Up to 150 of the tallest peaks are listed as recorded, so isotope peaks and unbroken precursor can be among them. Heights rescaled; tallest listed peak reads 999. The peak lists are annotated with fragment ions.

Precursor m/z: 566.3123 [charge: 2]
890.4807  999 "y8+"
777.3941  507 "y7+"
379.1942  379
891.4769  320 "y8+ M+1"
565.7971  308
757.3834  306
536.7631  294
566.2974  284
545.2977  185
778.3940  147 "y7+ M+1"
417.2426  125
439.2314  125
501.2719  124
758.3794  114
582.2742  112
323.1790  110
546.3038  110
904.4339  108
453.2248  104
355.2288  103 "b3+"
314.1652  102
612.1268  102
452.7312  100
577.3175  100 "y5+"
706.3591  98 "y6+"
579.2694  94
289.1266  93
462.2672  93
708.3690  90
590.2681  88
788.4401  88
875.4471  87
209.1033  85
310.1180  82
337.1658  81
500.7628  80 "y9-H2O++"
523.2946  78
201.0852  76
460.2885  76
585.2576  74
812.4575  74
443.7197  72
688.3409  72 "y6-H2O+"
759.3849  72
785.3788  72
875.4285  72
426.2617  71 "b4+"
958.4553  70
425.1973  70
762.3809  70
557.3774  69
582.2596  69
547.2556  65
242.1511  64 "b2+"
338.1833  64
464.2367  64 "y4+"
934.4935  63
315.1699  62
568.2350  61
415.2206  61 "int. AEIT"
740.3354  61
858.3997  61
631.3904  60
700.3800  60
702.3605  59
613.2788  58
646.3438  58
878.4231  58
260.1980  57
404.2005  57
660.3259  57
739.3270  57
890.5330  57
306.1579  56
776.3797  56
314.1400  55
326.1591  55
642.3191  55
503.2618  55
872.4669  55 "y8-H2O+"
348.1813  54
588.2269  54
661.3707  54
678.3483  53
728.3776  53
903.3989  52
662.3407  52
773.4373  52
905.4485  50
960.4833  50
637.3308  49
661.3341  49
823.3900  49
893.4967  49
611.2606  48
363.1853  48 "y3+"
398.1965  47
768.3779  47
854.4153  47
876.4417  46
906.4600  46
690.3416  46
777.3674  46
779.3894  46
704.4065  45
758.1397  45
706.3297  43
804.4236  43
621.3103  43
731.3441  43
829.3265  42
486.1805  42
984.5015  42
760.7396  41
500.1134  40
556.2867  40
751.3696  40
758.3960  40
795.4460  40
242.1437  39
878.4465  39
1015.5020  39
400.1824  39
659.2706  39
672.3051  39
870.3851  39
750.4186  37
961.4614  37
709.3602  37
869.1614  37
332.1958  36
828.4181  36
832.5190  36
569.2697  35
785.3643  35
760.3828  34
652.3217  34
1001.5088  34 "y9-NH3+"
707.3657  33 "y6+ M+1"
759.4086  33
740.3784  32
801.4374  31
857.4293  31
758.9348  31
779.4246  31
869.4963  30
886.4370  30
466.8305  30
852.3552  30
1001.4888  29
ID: IQLAEITSEK (0.99)
Formula: C49H86N12O18; Precursor error: -7.3 ppm; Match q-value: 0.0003; Species: Homo sapiens; Precursor neutral mass: 1130.610 Da; Stretches of unproven order: I1-Q2, S8-K10

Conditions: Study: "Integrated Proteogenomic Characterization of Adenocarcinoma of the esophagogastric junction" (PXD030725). The sample originates from Homo sapiens. Sample conditions: material: esophagogastric junction tissue. Proteolysis was carried out with trypsin. The data come from autoflex.